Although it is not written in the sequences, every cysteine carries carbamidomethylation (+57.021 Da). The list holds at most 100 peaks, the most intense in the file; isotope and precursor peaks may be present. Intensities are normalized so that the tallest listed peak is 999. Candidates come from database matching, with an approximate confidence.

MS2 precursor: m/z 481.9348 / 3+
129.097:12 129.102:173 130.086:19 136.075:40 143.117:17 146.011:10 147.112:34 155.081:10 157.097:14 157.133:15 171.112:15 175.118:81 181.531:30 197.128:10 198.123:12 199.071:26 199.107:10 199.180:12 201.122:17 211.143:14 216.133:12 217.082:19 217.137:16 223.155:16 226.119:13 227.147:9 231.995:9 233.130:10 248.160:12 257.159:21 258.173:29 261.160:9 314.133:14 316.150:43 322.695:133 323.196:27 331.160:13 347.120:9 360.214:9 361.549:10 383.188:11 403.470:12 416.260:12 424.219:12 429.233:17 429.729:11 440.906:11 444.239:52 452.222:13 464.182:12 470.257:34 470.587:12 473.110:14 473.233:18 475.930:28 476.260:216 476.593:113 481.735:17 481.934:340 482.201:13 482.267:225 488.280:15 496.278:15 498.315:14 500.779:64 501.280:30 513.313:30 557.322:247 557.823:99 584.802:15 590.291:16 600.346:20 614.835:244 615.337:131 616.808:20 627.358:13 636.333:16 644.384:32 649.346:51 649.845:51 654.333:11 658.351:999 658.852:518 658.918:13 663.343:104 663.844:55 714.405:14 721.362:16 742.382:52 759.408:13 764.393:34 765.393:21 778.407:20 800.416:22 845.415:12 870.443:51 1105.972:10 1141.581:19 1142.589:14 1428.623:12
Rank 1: KSDLIQDEALRR
Confidence: almost certain
Could also be: none
Modified residues: none | Monoisotopic mass: 1442.7841 Da | Matched intensity: 73% | Backbone bonds with an ion: 9 of 11 | Observed mass: 1442.783 Da | Order taken from the database: A9-R11
Assignments: 175.118 y1, 198.123 b2-H2O, 199.107 b2-NH3, 216.133 b2, 258.173 y4^2, 314.133 b3-NH3, 316.150 internal SDL, 322.695 y5^2, 323.196 y5^2 13C, 331.160 b3, 429.233 internal SDLI, 470.257 internal DLIQ, 475.930 parent-H2O^3, 476.260 parent-NH3^3, 476.593 parent-NH3^3 13C, 481.934 parent^3, 482.267 parent^3 13C, 498.315 y4-NH3, 500.779 y8^2, 501.280 y8^2 13C, 557.322 b5, 614.835 y10^2, 615.337 y10^2 13C, 627.358 y5-NH3, 644.384 y5, 649.346 y11-H2O^2, 649.845 y11-H2O^2 13C, 658.351 y11^2, 658.852 y11^2 13C, 742.382 y6-NH3, 759.408 y6, 800.416 b7, 870.443 y7-NH3

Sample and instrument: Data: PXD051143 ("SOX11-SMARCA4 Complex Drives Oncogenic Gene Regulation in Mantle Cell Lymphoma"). The sample comes from Homo sapiens. Experimental condition: strain: JVM2; material: nuclear protein extract; genotype: BioID2-SOX11 fusion; treatment: doxycycline 0.1 ug/mL and biotin 50 uM; time: 24 h; extract: streptavidin pull-down of biotinylated proteins. The proteins were cleaved with trypsin. Spectra from Orbitrap Fusion Lumos, fragmentation method HCD.